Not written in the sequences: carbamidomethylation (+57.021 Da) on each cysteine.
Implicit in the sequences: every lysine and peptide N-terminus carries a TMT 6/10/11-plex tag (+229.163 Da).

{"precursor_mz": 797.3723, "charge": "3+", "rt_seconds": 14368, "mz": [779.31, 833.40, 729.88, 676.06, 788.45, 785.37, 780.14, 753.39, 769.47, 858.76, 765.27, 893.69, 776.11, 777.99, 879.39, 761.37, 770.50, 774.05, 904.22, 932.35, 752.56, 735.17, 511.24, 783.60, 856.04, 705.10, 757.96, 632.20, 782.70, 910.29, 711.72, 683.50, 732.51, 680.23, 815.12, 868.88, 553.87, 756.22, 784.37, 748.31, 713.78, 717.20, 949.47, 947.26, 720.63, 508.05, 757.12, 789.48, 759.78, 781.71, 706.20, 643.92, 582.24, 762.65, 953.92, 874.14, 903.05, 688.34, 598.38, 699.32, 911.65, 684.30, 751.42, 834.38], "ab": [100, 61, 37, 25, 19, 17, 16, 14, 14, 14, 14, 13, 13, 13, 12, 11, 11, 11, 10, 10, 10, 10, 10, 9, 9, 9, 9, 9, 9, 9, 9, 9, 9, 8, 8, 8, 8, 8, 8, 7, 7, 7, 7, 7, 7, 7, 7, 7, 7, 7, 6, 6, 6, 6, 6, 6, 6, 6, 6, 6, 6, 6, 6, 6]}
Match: APLATGEDDDDEVPDLVENF
Conf.: moderate
Precursor neutral mass: 2389.095 Da
Assigned peaks: y4 = 508.05 | b3 = 511.24 | b4 = 582.24 | b5 = 683.50 | b12++ = 729.88 | b13++ = 779.31 | y7 = 833.40 | y7 isotope = 834.38 | y8 = 932.35

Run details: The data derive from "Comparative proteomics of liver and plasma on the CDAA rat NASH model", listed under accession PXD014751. Derived from Rattus norvegicus. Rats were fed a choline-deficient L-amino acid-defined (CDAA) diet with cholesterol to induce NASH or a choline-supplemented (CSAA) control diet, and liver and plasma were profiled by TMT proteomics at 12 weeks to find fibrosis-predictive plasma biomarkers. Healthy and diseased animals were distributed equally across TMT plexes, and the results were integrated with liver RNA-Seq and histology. Liver homogenised, or plasma depleted of six abundant proteins; SDS denaturation, TCEP/iodoacetamide, acetone precipitation, trypsin/LysC digest, TMT labelling, high-pH reversed-phase fractionation into 8 fractions; nanoLC C18 75 cm, Orbitrap Fusion Lumos SPS-MS3. Experimental condition: strain: Han Wistar (RjHan:WI); time: 12 weeks on diet; diet: CDAA and CSAA animals mixed in one TMT plex. The digest was prepared with trypsin. Precursors were fragmented using CID; instrument: Orbitrap Fusion Lumos. Expect fragment mass errors of up to 0.5 m/z.